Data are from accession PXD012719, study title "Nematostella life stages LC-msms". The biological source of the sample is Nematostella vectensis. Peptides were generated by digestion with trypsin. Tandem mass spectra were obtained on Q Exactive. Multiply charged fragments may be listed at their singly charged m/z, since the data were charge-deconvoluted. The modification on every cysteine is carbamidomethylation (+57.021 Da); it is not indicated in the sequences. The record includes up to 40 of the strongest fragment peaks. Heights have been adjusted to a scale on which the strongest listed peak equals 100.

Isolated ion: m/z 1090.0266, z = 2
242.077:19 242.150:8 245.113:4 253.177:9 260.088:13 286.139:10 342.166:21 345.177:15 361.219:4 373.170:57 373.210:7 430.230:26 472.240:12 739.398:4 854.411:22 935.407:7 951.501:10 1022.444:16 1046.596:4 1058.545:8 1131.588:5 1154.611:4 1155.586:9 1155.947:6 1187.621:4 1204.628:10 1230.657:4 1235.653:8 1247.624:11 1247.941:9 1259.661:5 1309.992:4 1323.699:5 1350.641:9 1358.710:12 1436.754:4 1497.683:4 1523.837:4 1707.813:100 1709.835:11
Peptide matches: {"(+43.01)-SELVPLFTNLSSDEQDSVR": "possible, 40%"}
Observed mass: 2178.039 Da
Peaks accounted for:
1707.813  y15
373.170  b3
854.411  y15++
242.077  b2-H2O
1022.444  y9
345.177  a3
260.088  b2
472.240  b4
935.407  y8
361.219  y3
1497.683  y13